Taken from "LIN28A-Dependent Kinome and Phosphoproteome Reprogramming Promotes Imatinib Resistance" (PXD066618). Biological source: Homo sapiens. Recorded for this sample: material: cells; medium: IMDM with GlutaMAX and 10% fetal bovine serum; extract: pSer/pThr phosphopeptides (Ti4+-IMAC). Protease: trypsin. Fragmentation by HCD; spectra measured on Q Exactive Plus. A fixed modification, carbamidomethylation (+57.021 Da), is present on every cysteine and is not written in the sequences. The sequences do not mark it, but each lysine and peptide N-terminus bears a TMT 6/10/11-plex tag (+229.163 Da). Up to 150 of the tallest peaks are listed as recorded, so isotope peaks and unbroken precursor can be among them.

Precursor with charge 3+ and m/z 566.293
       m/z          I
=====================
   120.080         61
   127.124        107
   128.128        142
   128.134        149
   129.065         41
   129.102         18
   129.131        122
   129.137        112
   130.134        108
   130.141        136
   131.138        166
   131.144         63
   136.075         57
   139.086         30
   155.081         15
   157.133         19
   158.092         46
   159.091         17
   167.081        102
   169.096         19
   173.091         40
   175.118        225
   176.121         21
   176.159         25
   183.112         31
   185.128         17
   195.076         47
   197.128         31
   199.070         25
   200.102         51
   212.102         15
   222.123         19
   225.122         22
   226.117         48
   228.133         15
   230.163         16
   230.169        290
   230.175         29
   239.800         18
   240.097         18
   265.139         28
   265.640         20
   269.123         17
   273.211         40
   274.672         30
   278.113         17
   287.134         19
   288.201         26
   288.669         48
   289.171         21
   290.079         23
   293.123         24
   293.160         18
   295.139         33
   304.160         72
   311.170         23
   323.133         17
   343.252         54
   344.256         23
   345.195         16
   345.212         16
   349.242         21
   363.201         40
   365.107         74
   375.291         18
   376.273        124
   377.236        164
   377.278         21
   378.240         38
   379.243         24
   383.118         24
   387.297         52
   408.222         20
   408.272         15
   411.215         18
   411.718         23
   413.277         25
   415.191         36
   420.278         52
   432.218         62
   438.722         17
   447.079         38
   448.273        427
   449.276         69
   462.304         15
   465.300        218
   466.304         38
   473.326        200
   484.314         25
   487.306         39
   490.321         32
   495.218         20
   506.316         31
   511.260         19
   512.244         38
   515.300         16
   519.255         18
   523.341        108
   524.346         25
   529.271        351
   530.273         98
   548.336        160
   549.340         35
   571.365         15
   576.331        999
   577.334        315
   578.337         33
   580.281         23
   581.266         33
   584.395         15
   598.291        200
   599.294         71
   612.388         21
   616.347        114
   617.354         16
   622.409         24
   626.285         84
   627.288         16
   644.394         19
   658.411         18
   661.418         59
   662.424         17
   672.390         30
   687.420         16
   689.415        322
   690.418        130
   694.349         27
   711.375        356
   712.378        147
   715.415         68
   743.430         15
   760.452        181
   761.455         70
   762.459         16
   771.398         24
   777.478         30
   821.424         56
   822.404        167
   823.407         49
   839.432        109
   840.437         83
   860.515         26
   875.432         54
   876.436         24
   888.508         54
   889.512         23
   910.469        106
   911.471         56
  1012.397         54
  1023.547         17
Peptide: FAQLAQLS(+79.97)PQER
Assignment confidence: 99%
Alternatives: -
Elemental formula: C69[13C]4H119N19[15N]O24P | Calculated monoisotopic mass: 1695.8548 Da | Neutral mass: 1695.857 Da | Termini: one end was not made by the enzyme | Residues the ladder does not order: L7-S8
Annotation: 120.080 Imm-F | 127.124 reporter ion | 128.128 reporter ion | 128.134 reporter ion | 129.131 reporter ion | 129.137 reporter ion | 130.134 reporter ion | 130.141 reporter ion | 131.138 reporter ion | 131.144 reporter ion | 157.133 internal LA-CO | 158.092 y1-NH3 | 175.118 y1 | 176.121 y1 isotope | 185.128 internal LA | 200.102 internal AQ | 226.117 internal PQ | 230.169 whole tag | 265.139 y4++ | 265.640 y4++ isotope | 287.134 y2-NH3 | 304.160 y2 | 349.242 a1 | 377.236 b1 | 378.240 b1 isotope | 415.191 y3-NH3 | 420.278 a2 | 432.218 y3 | 448.273 b2 | 449.276 b2 isotope | 511.260 y4-H2O | 512.244 y4-NH3 | 529.271 y4 | 530.273 y4 isotope | 548.336 a3 | 549.340 a3 isotope | 576.331 b3 | 577.334 b3 isotope | 578.337 b3 2nd isotope | 598.291 y5-H3PO4 | 599.294 y5-H3PO4 isotope | 661.418 a4 | 662.424 a4 isotope | 672.390 b4-NH3 | 689.415 b4 | 690.418 b4 isotope | 711.375 y6-H3PO4 | 712.378 y6-H3PO4 isotope | 743.430 b5-NH3 | 760.452 b5 | 761.455 b5 isotope | 762.459 b5 2nd isotope | 839.432 y7-H3PO4 | 840.437 y7-H3PO4 isotope | 860.515 a6 | 888.508 b6 | 889.512 b6 isotope | 910.469 y8-H3PO4 | 911.471 y8-H3PO4 isotope | 1023.547 y9-H3PO4